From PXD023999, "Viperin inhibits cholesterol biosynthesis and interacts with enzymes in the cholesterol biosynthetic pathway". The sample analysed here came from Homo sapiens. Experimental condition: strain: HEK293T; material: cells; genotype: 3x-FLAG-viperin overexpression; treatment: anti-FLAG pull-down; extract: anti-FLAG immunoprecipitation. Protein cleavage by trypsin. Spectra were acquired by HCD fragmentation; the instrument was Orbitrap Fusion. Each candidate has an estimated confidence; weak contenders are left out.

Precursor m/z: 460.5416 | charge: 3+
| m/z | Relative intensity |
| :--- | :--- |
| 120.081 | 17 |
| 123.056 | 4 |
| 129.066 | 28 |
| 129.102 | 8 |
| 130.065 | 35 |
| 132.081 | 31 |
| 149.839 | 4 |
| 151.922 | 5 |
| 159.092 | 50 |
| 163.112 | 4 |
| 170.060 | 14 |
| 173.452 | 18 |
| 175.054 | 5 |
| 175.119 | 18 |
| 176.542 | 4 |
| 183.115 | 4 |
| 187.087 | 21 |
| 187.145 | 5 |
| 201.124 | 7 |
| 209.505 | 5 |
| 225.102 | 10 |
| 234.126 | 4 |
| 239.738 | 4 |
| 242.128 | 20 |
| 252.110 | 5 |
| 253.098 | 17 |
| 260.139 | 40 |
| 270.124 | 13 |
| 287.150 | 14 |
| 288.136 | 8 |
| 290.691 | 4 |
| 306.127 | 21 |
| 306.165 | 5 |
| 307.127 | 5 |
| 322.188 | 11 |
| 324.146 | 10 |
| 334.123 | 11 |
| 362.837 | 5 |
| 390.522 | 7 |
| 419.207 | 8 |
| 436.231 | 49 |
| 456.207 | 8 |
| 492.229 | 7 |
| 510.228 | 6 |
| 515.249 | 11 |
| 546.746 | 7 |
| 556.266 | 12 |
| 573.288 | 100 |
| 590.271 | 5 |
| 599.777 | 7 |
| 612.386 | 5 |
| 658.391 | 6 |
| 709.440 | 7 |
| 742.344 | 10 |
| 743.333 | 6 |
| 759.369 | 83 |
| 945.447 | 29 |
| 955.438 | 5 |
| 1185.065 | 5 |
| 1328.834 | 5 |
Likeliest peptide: TWM[Oxidation]WWHNFR (prob. 0.98)
Modifications: oxidation on M3; Theoretical neutral mass: 1378.6029 Da; Error: +0.0 ppm; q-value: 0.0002; Protein match: Protein arginine N-methyltransferase 5 (PRMT5, O14744); Protein positions: 185-193; Protein's organism: Homo sapiens
Marked peaks: 573.288 (y4), 759.369 (y5), 159.092 (W immonium), 436.231 (y3), 260.139 (a2), 945.447 (y6), 306.127 (int. WM[Oxidation]-CO), 175.119 (y1), 120.081 (F immonium), 287.150 (y4^2), 270.124 (b2-H2O), 556.266 (y4-NH3), 322.188 (y2), 334.123 (int. WM[Oxidation]), 324.146 (int. WH), 742.344 (y5-NH3), 288.136 (b2), 419.207 (y3-NH3), 546.746 (y7^2), 743.333 (b5-CH4SO), 510.228 (int. WWH), 252.110 (int. HN)